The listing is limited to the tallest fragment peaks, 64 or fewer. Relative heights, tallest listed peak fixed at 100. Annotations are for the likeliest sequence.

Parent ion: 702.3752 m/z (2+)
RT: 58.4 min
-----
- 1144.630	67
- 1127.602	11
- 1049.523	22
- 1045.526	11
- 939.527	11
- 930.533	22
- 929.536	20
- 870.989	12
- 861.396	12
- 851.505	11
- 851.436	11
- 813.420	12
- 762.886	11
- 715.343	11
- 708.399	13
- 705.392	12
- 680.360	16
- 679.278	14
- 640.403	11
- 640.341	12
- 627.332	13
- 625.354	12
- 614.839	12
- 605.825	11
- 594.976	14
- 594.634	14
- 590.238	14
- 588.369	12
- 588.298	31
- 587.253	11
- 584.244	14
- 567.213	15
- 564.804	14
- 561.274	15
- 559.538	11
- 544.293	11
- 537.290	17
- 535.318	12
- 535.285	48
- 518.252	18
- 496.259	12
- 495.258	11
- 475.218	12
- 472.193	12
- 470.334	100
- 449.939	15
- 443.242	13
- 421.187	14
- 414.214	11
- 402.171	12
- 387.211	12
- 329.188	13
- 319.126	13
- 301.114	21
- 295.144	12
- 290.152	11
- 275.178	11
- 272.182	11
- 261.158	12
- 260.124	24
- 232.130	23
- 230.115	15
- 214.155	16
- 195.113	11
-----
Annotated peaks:
y4: 470.33
y7: 929.54
y9: 1144.63
b2: 260.12
b4: 475.22
b5: 588.30
y9-NH3: 1127.60
a2: 232.13
y7 isotope: 930.53
Best candidate: (+57.02)-TTSQLC(+57.02)WPLLK
Match confidence: 35%
Measured neutral mass: 1402.736 Da

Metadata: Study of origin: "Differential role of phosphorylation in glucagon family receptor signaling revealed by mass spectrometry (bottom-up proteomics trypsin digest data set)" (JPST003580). The specimen is from Homo sapiens. The sample: strain: FreeStyle 293-F; material: cells; treatment: glucagon (1-29); dose: 1 µM; time: 10 min. The proteins underwent trypsin digestion.